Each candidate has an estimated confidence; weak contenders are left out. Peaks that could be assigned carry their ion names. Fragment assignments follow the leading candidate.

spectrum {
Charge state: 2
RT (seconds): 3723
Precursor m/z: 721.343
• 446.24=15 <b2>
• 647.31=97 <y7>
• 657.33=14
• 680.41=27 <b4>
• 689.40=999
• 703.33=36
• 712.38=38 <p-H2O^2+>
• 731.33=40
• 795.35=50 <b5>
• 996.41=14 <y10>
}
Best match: [TMT6plex]-SESM[Oxidation]DSGAGSIR, fairly confident
Formula: C53[13C]4H97N16[15N]O24S
Theoretical neutral mass: 1440.6718 Da
Share of listed intensity explained: 18%
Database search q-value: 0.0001
Precursor neutral mass: 1440.671 Da

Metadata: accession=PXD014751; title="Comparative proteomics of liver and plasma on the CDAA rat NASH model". Material from Rattus norvegicus was analysed. Experimental condition: strain: Han Wistar (RjHan:WI); time: 12 weeks on diet; diet: CDAA and CSAA animals mixed in one TMT plex. Peptides were generated by digestion with trypsin. The instrument was Orbitrap Fusion Lumos, and the fragmentation method was CID. Fragments were measured at unit resolution, so match them within 0.5 m/z.